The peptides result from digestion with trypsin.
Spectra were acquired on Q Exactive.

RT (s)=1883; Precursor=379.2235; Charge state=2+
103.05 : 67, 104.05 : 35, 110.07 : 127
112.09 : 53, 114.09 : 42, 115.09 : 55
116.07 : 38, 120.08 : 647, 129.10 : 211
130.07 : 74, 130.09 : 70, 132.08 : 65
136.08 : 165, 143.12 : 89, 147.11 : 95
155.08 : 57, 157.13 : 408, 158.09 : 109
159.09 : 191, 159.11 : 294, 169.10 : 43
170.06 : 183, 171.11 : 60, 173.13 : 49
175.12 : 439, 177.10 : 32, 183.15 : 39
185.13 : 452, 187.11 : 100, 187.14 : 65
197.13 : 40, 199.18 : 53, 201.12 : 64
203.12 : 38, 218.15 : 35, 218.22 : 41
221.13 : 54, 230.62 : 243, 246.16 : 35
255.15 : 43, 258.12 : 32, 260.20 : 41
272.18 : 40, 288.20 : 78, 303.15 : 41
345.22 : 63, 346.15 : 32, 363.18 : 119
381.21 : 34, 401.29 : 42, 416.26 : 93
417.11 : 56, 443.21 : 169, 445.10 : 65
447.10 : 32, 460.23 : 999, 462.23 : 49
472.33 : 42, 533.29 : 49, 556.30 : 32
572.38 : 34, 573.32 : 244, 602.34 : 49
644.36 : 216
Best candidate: LALPGMR
Estimated confidence: 0.98
Precursor mass error: +1.1 ppm
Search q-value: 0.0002
Neutral mass: 756.432 Da
Stretches of unproven order: G5-M6
Peaks accounted for:
mz,ion
104.05,immonium M
112.09,immonium R-NH3
155.08,PG internal
157.13,a2
158.09,y1-NH3
175.12,y1
185.13,b2
230.62,y4++
346.15,y3-NH3
363.18,y3
443.21,y4-NH3
460.23,y4
556.30,y5-NH3
573.32,y5
644.36,y6